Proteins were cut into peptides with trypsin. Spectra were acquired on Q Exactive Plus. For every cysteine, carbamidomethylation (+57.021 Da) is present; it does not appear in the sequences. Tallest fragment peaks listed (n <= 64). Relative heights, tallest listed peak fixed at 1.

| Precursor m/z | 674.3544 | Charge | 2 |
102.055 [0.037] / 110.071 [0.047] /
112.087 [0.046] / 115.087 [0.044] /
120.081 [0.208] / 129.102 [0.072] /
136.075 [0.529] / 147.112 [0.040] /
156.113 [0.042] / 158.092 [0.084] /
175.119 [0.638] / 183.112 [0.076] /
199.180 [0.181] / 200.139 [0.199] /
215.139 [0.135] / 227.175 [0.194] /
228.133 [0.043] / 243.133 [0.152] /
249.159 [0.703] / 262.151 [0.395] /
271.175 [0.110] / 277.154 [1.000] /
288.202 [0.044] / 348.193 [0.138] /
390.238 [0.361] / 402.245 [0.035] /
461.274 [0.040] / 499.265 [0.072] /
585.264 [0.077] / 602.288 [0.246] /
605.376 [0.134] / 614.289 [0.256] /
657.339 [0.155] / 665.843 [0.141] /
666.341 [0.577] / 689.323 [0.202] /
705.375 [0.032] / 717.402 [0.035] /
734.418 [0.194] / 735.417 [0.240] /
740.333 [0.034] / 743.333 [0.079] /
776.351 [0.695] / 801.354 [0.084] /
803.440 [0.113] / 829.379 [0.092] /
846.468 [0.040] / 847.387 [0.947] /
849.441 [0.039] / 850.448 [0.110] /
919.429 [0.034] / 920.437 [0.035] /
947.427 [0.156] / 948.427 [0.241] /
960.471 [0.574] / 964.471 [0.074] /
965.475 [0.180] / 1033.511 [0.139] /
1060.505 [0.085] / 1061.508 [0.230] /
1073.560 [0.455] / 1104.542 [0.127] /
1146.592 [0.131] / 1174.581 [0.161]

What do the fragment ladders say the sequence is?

Precursor: m/z 674.3544; charge: 2+; neutral mass: 1346.694 Da.

Series: y; read from: C-terminus; start: water plus a proton (19.018):
y1 175.119: +156.101 = R
y2 288.202: +113.083 = L/I
y? 605.376: +317.174 = an unresolved gap
y? 734.418: +129.042 = E
y? 849.441: +115.023 = D
y? 964.471: +115.030 = D
Going from the last y ion to the whole peptide (MH+): 383.23 = an unresolved gap

b ladder, read from the N-terminal end, beginning with a proton (1.007):
b2 228.133: +227.126 = perhaps A + R, or L/I + N, or Q + V (order unknown)
b4 499.265: +271.132 = perhaps D + R (order unknown)
b5 614.289: +115.024 = D
b6 743.333: +129.044 = E
b8 947.427: +204.094 = perhaps F + G (order unknown)
b9 1060.505: +113.078 = L/I
Step from the last b ion to MH+ less water: 269.19 = perhaps L/I + R (order unknown)

Given the precursor mass, the b ion at 228.133 and the y ion at 964.471 break bonds that are 156.10 apart: R

Sequence with mass gaps: <gap 227.126>RDDE<gap 204.094>LLR. L is written for L/I.

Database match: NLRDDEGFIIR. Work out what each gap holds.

The gap of 227.126 is NL, calculated 227.127.
The gap of 204.094 is GF, calculated 204.090.
The whole peptide comes to 1346.694 Da, against 1346.694 measured.

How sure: firm
Peak identities:
102.06	imm. E
112.09	imm. R-NH3
120.08	imm. F
158.09	y1-NH3
175.12	y1
200.14	a2
228.13	b2
271.18	y2-NH3
288.20	y2
499.27	b4
605.38	y5
614.29	b5
665.84	prec-NH3++
734.42	y6
743.33	b6
849.44	y7
919.43	a8
920.44	a8 M+1
947.43	b8
964.47	y8
1060.51	b9